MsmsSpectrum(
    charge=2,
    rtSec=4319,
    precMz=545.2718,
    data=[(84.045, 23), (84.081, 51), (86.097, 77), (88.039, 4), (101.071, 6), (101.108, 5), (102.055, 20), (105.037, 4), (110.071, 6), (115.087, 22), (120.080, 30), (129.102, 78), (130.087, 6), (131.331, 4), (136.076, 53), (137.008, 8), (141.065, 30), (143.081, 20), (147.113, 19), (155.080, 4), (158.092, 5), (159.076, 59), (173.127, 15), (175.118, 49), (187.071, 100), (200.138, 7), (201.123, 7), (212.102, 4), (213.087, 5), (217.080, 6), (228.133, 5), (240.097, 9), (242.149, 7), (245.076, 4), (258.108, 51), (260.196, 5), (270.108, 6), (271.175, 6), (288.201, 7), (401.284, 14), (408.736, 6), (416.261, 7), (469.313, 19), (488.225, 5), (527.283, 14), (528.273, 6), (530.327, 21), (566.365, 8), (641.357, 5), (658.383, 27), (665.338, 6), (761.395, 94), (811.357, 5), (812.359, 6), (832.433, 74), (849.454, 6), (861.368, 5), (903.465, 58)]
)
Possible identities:
  GEAACQELLR | 99%
Mass error: +0.6 ppm; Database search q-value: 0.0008; Residues the ladder does not order: G1-E2
Peak labels:
* 175.118 = y1 +R
* 288.201 = y2 +L
* 401.284 = y3 +L
* 530.327 = y4 +E
* 658.383 = y5 +Q
* 761.395 = y6 +C
* 832.433 = y7 +A
* 903.465 = y8 +A
* 187.071 = b2 +GE
* 258.108 = b3 +A
* 158.092 = y1-NH3
* 271.175 = y2-NH3
* 641.357 = y5-NH3
* 240.097 = b3-H2O
* 159.076 = a2
* 115.087 = internal AA-CO
* 143.081 = internal AA
* 84.045 = E-H2O immonium
* 86.097 = L/I immonium
* 101.071 = Q immonium
* 102.055 = E immonium

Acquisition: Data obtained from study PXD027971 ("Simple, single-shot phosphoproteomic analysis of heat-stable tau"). Species listed for the study: Macaca mulatta and Rattus norvegicus. Conditions of this sample: material: dorsolateral prefrontal cortex; time: 7 years of age; age group: young; extract: heat-stable fraction, total lysate (unenriched). Proteins were cut into peptides with trypsin. Which instrument? Q Exactive.